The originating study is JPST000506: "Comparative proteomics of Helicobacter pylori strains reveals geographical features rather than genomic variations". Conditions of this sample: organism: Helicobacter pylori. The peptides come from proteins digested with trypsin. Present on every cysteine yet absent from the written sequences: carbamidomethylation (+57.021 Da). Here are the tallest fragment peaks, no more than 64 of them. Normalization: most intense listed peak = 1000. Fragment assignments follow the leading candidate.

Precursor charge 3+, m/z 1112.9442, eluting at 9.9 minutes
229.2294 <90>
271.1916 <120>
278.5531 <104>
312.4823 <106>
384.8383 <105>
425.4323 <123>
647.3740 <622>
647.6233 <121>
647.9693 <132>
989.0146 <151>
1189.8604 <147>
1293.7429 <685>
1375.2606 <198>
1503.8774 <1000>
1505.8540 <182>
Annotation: y11++ (647.37) | y11 (1293.74) | y13 (1503.88)
Call: SAIPYSISSNNIMQITIPIPPLEIQQEIVK
Match probability: 60%
Next best: none